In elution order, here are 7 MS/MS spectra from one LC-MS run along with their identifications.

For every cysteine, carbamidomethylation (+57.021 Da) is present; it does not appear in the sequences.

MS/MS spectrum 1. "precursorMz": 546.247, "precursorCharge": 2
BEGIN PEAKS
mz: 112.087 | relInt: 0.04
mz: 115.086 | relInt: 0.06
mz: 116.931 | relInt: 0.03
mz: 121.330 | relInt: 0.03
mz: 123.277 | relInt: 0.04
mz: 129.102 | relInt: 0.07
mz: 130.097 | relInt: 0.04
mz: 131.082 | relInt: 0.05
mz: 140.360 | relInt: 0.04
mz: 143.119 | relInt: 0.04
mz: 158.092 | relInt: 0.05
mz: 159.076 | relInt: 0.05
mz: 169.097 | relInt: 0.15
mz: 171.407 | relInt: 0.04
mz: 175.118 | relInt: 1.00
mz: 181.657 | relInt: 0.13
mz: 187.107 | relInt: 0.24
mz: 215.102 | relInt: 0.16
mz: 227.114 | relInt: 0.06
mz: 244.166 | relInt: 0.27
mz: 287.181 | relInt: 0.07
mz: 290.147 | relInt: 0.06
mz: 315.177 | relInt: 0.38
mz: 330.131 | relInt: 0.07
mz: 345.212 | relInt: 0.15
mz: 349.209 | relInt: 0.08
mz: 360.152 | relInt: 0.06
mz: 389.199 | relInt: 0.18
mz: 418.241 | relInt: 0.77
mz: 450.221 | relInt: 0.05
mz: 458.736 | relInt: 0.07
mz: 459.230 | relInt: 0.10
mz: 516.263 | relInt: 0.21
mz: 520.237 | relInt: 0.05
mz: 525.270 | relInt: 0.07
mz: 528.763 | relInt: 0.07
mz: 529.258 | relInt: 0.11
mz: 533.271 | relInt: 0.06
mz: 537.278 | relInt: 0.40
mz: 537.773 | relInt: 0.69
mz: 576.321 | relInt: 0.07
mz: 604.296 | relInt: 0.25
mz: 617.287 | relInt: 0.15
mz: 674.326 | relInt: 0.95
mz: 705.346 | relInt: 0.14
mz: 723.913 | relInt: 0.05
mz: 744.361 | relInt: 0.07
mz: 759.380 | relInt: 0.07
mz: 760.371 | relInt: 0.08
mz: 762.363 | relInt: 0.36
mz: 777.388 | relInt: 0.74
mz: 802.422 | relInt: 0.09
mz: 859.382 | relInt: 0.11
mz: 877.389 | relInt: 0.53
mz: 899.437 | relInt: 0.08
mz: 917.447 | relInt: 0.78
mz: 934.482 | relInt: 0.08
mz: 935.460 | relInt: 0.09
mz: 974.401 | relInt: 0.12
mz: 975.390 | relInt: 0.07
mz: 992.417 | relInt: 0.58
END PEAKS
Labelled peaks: [(129.102, "y1-H2O+"), (187.107, "a2+"), (215.102, "b2+"), (244.166, "y2+"), (330.131, "b3+"), (345.212, "y3+"), (529.258, "y5-H2O+"), (604.296, "y6+"), (705.346, "y7+"), (744.361, "y8-H2O+"), (762.363, "y8+"), (859.382, "y9-H2O+"), (877.389, "y9+"), (974.401, "y10-H2O+"), (975.390, "y10-NH3+"), (992.417, "y10+")]
Candidates, best first: {"VDDGTGSDTPK": "99%"}
Mods: none
Formula: C43H70N12O21
Explained intensity: 28%
Source protein: DUF3039 domain-containing protein (Rv2708c, I6X562)

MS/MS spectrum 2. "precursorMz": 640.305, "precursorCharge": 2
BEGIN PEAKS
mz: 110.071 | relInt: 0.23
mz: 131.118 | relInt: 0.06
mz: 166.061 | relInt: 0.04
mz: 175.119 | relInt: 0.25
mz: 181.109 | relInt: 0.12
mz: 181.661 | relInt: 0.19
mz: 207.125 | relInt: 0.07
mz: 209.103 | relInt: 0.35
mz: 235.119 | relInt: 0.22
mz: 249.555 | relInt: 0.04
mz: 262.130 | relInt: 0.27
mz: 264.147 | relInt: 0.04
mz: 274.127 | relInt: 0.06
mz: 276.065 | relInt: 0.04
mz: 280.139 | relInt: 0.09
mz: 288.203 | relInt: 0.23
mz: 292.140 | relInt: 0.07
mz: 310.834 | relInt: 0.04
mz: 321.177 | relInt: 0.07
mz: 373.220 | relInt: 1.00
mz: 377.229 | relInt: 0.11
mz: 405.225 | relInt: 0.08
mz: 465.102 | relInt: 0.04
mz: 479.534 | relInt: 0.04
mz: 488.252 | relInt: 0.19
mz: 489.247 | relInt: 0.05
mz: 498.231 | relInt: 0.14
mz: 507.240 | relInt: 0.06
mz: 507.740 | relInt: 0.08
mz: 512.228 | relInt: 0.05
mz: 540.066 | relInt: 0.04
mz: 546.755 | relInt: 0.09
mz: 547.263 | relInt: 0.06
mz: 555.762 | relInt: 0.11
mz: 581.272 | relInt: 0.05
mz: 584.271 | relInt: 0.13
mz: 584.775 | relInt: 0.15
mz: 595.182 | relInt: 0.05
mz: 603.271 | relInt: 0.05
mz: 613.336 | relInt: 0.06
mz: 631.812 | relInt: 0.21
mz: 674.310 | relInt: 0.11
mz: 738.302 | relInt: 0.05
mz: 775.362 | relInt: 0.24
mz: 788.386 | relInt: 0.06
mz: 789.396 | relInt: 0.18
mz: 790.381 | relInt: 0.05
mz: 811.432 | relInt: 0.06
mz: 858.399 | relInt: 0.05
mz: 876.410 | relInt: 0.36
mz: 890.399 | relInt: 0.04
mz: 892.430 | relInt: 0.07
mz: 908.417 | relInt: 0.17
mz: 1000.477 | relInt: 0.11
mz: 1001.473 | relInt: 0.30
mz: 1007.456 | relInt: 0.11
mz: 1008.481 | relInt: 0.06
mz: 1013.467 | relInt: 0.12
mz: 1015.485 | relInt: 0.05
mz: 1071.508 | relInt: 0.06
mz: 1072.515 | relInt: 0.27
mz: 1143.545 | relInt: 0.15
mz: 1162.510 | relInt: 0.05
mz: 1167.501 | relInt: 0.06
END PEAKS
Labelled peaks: [(110.071, "immonium H"), (175.119, "y1+"), (181.109, "a2+"), (209.103, "b2+"), (262.130, "b3-H2O+"), (280.139, "b3+"), (288.203, "y2+"), (788.386, "y7+"), (1000.477, "y9+"), (1071.508, "y10+")]
Candidates, best first: {"HAAPDAGEQDLR": "90%"}
Mods: none
Formula: C52H82N18O20
Explained intensity: 22%
Source protein: Probable macrolide-transport ATP-binding protein ABC transporter (Rv1473, O53164)
Further peaks fit a co-eluting peptide: LGPHTTADDPTR [z=2] - y3+ 373.220, b4+ 405.225, y5+ 603.271, y6+ 674.310, y7+ 775.362, y8+ 876.410, b9+ 908.417, y9+ 1013.467

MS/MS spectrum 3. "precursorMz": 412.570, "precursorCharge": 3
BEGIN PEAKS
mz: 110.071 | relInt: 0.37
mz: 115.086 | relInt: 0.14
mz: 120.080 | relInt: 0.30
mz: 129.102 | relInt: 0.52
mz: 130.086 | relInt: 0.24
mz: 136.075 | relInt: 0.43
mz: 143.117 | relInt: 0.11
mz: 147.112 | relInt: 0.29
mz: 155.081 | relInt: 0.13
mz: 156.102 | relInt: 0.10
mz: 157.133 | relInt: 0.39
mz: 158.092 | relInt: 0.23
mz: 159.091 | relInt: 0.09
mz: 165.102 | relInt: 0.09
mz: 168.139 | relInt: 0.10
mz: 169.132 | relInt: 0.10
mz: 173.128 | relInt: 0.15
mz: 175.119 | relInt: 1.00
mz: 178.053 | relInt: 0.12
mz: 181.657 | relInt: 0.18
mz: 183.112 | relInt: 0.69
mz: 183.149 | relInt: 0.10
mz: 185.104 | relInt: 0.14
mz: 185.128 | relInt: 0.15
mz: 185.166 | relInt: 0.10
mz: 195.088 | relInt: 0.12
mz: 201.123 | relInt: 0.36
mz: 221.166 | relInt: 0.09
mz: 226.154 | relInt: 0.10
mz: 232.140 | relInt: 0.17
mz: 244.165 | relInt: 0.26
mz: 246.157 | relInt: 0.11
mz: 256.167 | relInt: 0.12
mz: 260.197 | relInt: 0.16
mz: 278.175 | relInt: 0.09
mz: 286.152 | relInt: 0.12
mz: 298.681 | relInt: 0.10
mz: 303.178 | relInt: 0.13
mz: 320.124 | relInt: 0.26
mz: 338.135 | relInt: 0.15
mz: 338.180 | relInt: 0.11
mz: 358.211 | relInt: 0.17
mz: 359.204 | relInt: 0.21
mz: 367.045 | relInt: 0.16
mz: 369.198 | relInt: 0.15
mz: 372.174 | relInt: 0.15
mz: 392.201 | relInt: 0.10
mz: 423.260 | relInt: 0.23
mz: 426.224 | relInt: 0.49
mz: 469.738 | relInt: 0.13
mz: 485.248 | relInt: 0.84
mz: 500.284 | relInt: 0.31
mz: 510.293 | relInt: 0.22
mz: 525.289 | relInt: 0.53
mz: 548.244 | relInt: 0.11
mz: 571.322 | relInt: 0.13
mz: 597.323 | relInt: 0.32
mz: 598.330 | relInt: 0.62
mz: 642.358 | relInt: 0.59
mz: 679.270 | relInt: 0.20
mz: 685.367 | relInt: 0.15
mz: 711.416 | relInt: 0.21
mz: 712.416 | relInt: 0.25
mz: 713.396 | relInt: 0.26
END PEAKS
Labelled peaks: [(110.071, "immonium H"), (158.092, "y1-NH3+"), (175.119, "y1+"), (185.104, "y3++"), (232.140, "y2+"), (369.198, "y3+"), (426.224, "y4+"), (485.248, "b4+"), (525.289, "y5+"), (598.330, "b5+"), (711.416, "b6+")]
Candidates, best first: {"NRVDLIVGHGR": "99%"}
Mods: none
Formula: C52H90N20O15
Explained intensity: 31%
Source protein: Probable soluble pyridine nucleotide transhydrogenase (sthA, P9WHH5)

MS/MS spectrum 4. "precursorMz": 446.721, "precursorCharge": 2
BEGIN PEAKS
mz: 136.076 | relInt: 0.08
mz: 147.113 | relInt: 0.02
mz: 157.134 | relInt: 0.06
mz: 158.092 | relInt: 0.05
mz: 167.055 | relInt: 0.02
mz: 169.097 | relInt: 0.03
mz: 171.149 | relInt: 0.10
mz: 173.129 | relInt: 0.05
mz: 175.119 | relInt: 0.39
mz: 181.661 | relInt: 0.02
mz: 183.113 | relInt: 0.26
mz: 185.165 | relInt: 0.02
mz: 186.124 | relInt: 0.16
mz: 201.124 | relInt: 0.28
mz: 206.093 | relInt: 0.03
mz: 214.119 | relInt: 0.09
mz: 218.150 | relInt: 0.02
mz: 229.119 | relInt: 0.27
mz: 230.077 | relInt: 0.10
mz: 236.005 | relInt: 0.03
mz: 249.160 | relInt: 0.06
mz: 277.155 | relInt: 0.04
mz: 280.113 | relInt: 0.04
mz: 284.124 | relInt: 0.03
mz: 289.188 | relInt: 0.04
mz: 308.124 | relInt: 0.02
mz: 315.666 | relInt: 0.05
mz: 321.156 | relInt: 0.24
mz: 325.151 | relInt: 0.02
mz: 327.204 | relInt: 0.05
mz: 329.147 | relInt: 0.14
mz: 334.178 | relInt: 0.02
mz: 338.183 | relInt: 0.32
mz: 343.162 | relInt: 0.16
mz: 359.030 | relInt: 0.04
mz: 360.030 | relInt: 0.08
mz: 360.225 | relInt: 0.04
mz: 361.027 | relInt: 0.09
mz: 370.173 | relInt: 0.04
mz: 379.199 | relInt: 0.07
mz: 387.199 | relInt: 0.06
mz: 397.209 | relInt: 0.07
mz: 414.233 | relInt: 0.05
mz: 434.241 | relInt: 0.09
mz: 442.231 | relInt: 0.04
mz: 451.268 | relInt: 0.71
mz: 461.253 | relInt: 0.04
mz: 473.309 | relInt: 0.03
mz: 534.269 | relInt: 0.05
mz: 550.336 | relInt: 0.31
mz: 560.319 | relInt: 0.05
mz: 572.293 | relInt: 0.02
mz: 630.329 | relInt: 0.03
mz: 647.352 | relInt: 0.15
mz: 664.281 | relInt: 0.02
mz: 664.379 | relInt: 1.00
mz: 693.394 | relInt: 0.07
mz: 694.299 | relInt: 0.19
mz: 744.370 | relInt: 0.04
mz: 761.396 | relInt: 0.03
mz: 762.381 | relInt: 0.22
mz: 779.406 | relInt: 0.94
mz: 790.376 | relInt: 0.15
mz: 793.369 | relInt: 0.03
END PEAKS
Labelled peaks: [(158.092, "y1-NH3+"), (171.149, "a2+"), (175.119, "y1+"), (370.173, "y3-NH3+"), (387.199, "y3+"), (534.269, "y4+"), (694.299, "y5+"), (793.369, "y6+")]
Candidates, best first: {"VVCFPDR": "90%"}
Mods: only the fixed ones
Formula: C39H61N11O11S
Explained intensity: 11%
Source protein: ESX-3 secretion-associated protein EspG3 (espG3, P9WJC7)
Further peaks fit a co-eluting peptide: LDNVIYR [z=2] - b2+ 229.119, y2+ 338.183, b3+ 343.162, b4+ 442.231, y3+ 451.268, y4+ 550.336, y5+ 664.379, y6+ 779.406

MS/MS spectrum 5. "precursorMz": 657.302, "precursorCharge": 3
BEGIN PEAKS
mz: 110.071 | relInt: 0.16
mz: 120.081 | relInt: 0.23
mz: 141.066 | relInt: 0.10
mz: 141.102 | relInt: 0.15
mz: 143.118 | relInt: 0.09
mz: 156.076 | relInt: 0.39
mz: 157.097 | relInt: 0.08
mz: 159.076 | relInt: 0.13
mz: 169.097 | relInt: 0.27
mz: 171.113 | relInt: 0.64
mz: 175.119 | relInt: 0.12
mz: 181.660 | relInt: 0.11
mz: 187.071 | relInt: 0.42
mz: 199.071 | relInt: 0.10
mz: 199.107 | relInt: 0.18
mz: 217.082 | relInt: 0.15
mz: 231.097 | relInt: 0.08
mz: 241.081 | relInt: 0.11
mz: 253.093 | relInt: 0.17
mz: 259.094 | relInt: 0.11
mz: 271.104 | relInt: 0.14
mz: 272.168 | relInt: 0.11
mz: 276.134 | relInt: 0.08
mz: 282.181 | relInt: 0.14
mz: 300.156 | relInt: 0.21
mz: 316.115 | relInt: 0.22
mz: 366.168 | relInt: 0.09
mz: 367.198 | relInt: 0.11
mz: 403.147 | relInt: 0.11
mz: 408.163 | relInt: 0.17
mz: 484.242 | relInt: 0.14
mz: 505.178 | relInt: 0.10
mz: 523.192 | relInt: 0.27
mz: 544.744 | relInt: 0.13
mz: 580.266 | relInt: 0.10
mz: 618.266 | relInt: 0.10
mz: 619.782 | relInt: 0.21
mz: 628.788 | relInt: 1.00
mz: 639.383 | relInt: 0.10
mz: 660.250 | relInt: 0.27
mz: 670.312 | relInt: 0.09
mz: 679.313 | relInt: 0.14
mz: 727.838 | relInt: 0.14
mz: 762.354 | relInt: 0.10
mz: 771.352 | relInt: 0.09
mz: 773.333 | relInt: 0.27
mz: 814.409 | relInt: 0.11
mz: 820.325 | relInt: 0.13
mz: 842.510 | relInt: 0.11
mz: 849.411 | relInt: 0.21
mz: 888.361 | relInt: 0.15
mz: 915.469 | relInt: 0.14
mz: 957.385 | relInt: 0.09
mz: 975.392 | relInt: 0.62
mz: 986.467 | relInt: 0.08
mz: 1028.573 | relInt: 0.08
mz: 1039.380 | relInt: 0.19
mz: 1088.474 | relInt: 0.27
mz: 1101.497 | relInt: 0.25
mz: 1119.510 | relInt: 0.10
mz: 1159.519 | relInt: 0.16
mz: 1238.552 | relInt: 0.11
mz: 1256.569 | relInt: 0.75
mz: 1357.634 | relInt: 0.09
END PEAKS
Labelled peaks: [(110.071, "immonium H"), (141.102, "int. PA-CO"), (143.118, "a2+"), (156.076, "y1+"), (159.076, "int. GE-CO"), (169.097, "int. PA"), (171.113, "b2+"), (187.071, "int. GE"), (199.071, "int. ES-H2O"), (199.107, "int. PT"), (217.082, "int. ES"), (231.097, "int. EE-CO"), (241.081, "int. EE-H2O"), (253.093, "y2-H2O+"), (259.094, "int. EE"), (271.104, "y2+"), (282.181, "int. PAI"), (300.156, "b3+"), (316.115, "int. GEE"), (367.198, "int. PTPA"), (403.147, "int. GEES"), (408.163, "y3+"), (484.242, "int. PAISD"), (505.178, "y4-H2O+"), (523.192, "y4+"), (544.744, "y9++"), (580.266, "y10++"), (619.782, "y11-H2O++"), (628.788, "y11++"), (660.250, "y5+"), (670.312, "y12-H2O++"), (679.313, "y12++"), (727.838, "y13++"), (762.354, "y14-H2O++"), (771.352, "y14++"), (773.333, "y6+"), (888.361, "y7+"), (957.385, "y8-H2O+"), (975.392, "y8+"), (1088.474, "y9+"), (1159.519, "y10+"), (1238.552, "y11-H2O+"), (1256.569, "y11+")]
Candidates, best first: {"IGEESPTPAISDLHDHDH": "99%"}
Mods: none
Formula: C83H124N24O32
Explained intensity: 78%
Source protein: Conserved protein (Rv3269, P96874)

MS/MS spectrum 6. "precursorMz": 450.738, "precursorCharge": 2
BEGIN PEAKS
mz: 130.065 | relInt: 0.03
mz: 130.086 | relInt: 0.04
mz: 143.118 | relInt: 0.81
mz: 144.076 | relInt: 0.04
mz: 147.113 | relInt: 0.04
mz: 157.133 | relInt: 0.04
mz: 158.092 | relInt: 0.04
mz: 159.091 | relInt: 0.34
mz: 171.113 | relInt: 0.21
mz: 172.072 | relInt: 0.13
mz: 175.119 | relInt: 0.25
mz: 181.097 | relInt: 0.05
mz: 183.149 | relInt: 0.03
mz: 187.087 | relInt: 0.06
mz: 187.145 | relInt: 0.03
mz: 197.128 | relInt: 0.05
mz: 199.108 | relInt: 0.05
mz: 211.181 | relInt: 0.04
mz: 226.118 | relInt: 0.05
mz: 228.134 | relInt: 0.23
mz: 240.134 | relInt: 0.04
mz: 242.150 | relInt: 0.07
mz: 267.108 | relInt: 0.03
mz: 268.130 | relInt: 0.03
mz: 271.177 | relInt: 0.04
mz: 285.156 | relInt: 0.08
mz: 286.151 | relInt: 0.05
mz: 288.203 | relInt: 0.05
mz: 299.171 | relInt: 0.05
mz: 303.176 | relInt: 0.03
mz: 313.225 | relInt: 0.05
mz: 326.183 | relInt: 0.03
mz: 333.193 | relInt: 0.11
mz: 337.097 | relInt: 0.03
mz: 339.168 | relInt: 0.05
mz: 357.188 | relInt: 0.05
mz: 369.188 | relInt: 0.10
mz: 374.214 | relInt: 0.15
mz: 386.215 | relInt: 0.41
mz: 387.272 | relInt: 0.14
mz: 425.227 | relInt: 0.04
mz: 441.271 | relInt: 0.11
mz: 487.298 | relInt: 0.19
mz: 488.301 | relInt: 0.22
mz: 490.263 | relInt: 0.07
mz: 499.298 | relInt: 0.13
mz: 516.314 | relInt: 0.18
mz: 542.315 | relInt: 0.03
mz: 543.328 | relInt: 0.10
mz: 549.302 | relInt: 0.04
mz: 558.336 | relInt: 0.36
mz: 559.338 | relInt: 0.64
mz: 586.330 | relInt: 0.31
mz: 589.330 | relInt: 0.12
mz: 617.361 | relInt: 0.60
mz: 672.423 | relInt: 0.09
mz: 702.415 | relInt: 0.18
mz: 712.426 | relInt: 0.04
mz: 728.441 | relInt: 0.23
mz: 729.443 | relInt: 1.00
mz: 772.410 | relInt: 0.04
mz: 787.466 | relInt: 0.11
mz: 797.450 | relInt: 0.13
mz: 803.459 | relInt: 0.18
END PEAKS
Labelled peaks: [(158.092, "y1-NH3+"), (159.091, "immonium W"), (175.119, "y1+"), (285.156, "y6-NH3++"), (369.188, "y4-NH3+"), (386.215, "y4+"), (499.298, "y5+"), (586.330, "y6+"), (772.410, "y7+")]
Candidates, best first: {"GAWSLPGGR": "99%"}
Mods: none
Formula: C40H61N13O11
Explained intensity: 18%
Source protein: Conserved protein (Rv1593c, O06597)
Further peaks fit a co-eluting peptide: NGLTEVLR [z=2] - b2+ 172.072, y2+ 288.203, y3+ 387.272, y4+ 516.314, y5+ 617.361, y7+ 787.466

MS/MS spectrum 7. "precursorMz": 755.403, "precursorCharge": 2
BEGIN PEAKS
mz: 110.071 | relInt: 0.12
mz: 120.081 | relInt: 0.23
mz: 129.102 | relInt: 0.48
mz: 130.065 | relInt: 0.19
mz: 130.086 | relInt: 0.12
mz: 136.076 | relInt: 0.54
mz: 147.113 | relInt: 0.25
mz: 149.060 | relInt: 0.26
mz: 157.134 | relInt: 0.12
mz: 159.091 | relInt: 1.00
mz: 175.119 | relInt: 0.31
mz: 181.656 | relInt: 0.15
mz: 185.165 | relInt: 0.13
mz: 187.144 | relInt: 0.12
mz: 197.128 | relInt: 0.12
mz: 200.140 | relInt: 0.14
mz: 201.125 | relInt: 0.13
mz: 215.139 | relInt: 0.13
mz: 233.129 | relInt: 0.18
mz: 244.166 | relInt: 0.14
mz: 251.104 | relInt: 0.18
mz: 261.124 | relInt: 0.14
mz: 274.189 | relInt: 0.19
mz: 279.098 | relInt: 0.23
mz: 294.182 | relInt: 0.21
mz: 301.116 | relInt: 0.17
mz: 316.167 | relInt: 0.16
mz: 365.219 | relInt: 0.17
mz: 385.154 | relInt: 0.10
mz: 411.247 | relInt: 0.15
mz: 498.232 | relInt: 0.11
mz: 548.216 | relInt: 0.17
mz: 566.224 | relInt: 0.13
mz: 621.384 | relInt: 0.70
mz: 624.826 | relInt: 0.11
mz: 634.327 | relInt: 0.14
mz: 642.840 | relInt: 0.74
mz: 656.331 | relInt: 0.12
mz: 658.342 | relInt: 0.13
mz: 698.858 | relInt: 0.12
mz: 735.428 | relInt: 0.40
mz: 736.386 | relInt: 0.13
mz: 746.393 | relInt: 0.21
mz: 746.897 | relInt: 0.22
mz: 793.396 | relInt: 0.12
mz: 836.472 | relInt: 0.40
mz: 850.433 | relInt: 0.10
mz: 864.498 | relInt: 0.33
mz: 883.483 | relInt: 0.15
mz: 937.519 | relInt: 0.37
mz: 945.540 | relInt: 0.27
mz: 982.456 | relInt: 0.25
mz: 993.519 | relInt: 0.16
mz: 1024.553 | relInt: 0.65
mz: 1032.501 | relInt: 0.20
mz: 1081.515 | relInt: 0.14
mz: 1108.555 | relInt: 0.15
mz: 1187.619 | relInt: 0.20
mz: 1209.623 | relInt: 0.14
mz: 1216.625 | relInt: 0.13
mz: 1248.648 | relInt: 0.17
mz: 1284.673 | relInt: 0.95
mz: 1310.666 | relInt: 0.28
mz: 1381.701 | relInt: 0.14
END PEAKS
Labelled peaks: [(120.081, "immonium F"), (129.102, "y1-H2O+"), (130.086, "y1-NH3+"), (147.113, "y1+"), (200.140, "b2+"), (294.182, "y2+"), (365.219, "y3+"), (746.393, "precursor-H2O++"), (746.897, "precursor-H2O++ isotope"), (864.498, "y8+"), (1032.501, "b10+"), (1209.623, "y11+"), (1216.625, "b12+"), (1310.666, "y12+"), (1381.701, "y13+")]
Candidates, best first: {"KATTDEPFAALAFK": "99%"}
Mods: none
Formula: C70H108N16O21
Explained intensity: 21%
Source protein: Elongation factor G (fusA, P9WNM7)

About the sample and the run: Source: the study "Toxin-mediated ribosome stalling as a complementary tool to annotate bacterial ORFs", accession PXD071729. The material is from Mycobacterium tuberculosis H37Rv. The protein sample was treated with trypsin for digestion. Data were collected on Orbitrap Eclipse.